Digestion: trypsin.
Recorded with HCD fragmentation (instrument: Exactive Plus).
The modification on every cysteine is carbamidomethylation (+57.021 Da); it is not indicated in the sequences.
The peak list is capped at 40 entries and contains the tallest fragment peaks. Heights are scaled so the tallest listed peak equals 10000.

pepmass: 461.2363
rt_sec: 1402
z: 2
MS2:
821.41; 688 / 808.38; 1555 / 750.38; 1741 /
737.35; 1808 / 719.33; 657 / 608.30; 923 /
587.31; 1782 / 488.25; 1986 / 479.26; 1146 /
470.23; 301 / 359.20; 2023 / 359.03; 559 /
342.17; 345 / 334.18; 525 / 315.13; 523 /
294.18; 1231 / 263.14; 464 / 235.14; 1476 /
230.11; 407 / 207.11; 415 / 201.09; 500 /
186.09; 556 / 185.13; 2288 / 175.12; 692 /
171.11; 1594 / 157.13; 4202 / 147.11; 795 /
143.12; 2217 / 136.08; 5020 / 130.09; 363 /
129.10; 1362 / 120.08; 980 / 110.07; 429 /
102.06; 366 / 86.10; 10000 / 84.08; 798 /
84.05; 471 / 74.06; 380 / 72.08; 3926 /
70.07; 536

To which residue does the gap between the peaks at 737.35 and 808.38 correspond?
The distance between the peaks is 71.03, which fits the residue mass of alanine (A), 71.04.

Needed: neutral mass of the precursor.
Computed: 920.458 Da. Method: (m/z − 1.00728) × 2.

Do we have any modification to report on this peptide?
No.

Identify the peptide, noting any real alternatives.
{"LAEEGQFK": "very high"}

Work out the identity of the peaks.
{"Imm-E-H2O": 84.05, "Imm-K-NH3": 84.08, "Imm-L/I": 86.10, "Imm-E": 102.06, "Imm-F": 120.08, "y(1)-H2O": 129.10, "y(1)-NH3": 130.09, "y(1)": 147.11, "a(2)": 157.13, "b(2)": 185.13, "GQ internal": 186.09, "AE internal": 201.09, "y(2)": 294.18, "EGQ internal": 315.13, "y(4)": 479.26, "y(5)": 608.30, "y(6)-H2O": 719.33, "y(6)": 737.35, "y(7)": 808.38}
Probably mixed in: VAYVEPSR (2+, m/z 460.75): b(2) 171.11, y(1) 175.12, b(3) 334.18, y(3) 359.20, y(4) 488.25, y(5) 587.31, y(6) 750.38, y(7) 821.41